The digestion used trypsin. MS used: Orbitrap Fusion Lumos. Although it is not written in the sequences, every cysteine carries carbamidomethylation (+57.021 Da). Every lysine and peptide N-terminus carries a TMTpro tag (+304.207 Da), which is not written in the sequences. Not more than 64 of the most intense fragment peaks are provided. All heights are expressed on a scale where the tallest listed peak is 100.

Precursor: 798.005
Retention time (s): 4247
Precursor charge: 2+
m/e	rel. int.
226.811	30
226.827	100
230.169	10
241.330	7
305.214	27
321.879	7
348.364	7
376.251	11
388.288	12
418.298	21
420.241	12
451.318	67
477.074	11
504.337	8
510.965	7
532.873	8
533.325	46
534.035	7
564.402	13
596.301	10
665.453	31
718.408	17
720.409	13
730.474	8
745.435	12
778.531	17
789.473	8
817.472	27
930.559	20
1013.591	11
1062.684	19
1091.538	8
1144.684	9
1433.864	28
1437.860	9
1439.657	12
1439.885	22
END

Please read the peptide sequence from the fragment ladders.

The 2+ precursor at m/z 798.005 corresponds to a neutral mass of 1593.995 Da.

With water plus a proton (19.018) as the starting point, the y ladder from the C-terminus reads:
y1 451.318: +432.300 = K(+304.21)
y2 564.402: +113.084 = L/I
y3 665.453: +101.051 = T
y4 778.531: +113.078 = L/I
y ion 1062.684: +284.153 = maybe Q + R; order not shown
Remainder from the last y ion to MH+: 532.32 = maybe D + L/I, or E + V, or M + P, after taking off the terminal +304.21; order not shown

Beginning at a proton (1.007), read the b ions from the N-terminus:
b1 418.298: +417.291 = L/I with the terminal +304.21
b2 533.325: +115.027 = maybe D
b4 718.408: +185.083 = maybe A + N, or G + Q; order not shown
b5 817.472: +99.064 = V
b6 930.559: +113.087 = L/I
b8 1144.684: +214.125 = maybe L/I + T; order not shown
From the final b ion to the whole peptide (MH+ minus water): 432.31 = K(+304.21)

From these steps alone: L[115.027 Da][185.083 Da]VLTLK. Read L as L or I.

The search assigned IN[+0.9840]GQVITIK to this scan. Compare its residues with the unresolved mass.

N[+0.9840] weighs 115.027, for the gap of 115.027.
GQ weighs 185.080, for the gap of 185.083.
Its calculated mass is 1593.995 Da, and the precursor gives 1593.995.

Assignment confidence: high, 99%
Identified fragments: 305.214 [cleaved tag], 418.298 [b1], 451.318 [y1], 533.325 [b2], 564.402 [y2], 665.453 [y3], 718.408 [b4], 778.531 [y4], 789.473 [a5], 817.472 [b5], 930.559 [b6], 1013.591 [b7-H2O], 1062.684 [y7], 1144.684 [b8]